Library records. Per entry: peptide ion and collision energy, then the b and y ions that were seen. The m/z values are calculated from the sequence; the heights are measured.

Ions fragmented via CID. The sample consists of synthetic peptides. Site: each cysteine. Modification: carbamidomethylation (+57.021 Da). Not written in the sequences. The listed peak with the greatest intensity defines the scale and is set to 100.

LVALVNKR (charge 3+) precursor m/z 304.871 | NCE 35
175.119 4 (y1)
213.160 12 (b2)
258.666 1 (y4 2+)
315.208 2 (y5 2+)
350.727 100 (y6 2+)
400.261 20 (y7 2+)
516.325 1 (y4)

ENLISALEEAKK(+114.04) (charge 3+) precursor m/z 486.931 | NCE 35
244.093 3 (b2)
261.156 5 (y1)
295.169 1 (y4 2+)
357.177 3 (b3)
359.690 5 (y5 2+)
389.251 5 (y2)
416.232 38 (y6 2+)
451.751 72 (y7 2+)
460.288 11 (y3)
470.261 3 (b4)
495.267 100 (y8 2+)
551.809 42 (y9 2+)
589.330 20 (y4)
599.819 1 (b11 2+)
608.351 12 (y10 2+)
628.330 3 (b6)
665.372 1 (y11 2+)
718.373 17 (y5)
741.414 1 (b7)
831.457 5 (y6)
902.494 1 (y7)
989.526 4 (y8)
1102.610 1 (y9)

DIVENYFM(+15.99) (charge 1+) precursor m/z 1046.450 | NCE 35
313.122 8 (y2)
328.187 1 (b3)
457.229 3 (b4)
476.185 14 (y3)
571.272 7 (b5)
590.228 28 (y4)
719.271 23 (y5)
734.336 100 (b6)
818.339 26 (y6)
881.404 48 (b7)